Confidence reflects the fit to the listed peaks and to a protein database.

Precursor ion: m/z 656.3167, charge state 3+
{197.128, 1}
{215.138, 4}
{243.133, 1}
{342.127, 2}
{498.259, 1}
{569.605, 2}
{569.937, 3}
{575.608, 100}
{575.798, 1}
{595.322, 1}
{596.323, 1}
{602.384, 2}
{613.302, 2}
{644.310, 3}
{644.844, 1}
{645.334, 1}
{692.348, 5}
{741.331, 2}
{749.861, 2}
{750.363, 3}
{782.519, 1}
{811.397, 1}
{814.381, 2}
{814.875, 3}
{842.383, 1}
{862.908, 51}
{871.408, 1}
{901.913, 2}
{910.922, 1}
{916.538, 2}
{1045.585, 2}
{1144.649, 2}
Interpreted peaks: 595.322 = y4; 811.397 = y6 +SE; 498.259 = y8 2+ +IA; 692.348 = y11 2+ +MKE; 749.861 = y12 2+ +D; 814.381 = y13 2+ +E; 862.908 = y14 2+ +P; 575.608 = y14 3+; 613.302 = y15 3+ +I; 243.133 = b2 +EI; 910.922 = b15 2+; 901.913 = b15-H2O 2+; 215.138 = a2; 342.127 = internal PED; 750.363 = y12 2+ iso1
Candidate peptides:
1) EIPEDMKEIASEYREK - favoured
2) EIPEDMKELASEYREK - outside chance
Neutral mass: 1965.928 Da

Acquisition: The proteins underwent trypsin digestion. MS instrument: LTQ Orbitrap Velos | fragmentation: CID.